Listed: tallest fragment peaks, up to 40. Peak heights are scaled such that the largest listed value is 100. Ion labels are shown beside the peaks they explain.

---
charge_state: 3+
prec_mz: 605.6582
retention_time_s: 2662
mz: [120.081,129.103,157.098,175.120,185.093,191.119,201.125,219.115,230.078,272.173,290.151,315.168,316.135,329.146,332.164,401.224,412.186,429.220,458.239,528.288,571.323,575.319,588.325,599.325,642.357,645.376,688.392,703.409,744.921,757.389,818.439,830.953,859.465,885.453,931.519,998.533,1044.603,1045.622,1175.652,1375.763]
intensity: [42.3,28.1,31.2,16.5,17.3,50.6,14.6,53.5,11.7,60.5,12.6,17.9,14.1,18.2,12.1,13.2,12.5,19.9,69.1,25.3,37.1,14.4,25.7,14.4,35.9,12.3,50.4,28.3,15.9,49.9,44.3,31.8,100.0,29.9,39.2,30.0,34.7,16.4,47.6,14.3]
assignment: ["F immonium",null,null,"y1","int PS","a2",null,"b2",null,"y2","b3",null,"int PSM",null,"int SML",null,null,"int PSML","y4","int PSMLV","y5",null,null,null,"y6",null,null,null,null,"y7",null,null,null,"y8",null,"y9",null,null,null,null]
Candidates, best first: {"AFAPSMLVLQDALGEPR": "99%"}
Theoretical neutral mass: 1813.9397 Da
Error: +7.2 ppm
Intensity explained: 48%
Cleavages seen: 10 of 16
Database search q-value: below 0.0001
Order taken from the database: A1-F2, P4-V8, G14-E15
Probably co-isolated: VGGDISIMLLDKASLER (3+), giving 157.098 (b2), 329.146 (b4), 575.319 (y5), 703.409 (y6), 818.439 (y7), 1175.652 (y10), 1375.763 (y12)

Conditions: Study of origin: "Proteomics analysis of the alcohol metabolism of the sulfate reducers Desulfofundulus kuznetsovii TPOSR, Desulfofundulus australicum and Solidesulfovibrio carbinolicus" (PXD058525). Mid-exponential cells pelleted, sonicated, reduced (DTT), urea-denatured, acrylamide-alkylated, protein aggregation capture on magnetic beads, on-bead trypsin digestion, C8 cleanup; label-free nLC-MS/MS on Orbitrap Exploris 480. Enzymatic digestion was performed using trypsin. Fragmentation: HCD; instrument: Orbitrap Exploris 480.